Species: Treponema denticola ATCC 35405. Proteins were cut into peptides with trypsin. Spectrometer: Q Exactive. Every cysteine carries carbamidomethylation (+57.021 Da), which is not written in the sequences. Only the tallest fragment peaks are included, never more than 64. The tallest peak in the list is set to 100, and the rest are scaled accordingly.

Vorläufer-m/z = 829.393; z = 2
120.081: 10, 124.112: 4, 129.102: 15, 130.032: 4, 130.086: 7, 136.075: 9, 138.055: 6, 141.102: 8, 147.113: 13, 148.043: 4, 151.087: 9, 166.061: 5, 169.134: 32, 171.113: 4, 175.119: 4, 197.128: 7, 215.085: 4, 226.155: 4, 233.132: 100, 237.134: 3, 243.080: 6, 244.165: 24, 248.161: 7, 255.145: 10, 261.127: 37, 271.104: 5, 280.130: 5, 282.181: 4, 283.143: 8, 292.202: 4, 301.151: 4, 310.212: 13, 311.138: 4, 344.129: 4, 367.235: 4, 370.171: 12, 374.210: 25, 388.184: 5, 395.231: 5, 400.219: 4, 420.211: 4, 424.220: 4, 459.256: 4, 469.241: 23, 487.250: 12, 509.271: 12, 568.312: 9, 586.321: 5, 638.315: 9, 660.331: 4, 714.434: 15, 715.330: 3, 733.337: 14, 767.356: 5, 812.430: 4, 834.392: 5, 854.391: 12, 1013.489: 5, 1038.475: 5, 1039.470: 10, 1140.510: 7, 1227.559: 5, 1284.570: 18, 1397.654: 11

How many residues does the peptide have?
15 residues long.

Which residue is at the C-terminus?
K (lysine).

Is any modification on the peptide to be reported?
Yep: oxidation on M1.

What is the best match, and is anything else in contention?
M(ox)IIGSTGQSEENFTK, confident

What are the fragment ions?
imm. F = 120.08, y1-H2O = 129.10, y1-NH3 = 130.09, y1 = 147.11, internal-IG = 171.11, b2-CH4SO = 197.13, a2 = 233.13, y2 = 248.16, b2 = 261.13, b3-CH4SO = 310.21, b4-CH4SO = 367.24, b3 = 374.21, y3 = 395.23, y4 = 509.27, y5 = 638.32, y6 = 767.36, y7 = 854.39, y9 = 1039.47, y10 = 1140.51, y11 = 1227.56, y12 = 1284.57, y13 = 1397.65

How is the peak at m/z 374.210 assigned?
The peak at m/z 374.210 is assigned to b3, which represents the first 3 residues (MII), charge 1+.

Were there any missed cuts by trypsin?
Count: 0.

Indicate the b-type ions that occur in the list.
b2 and b3.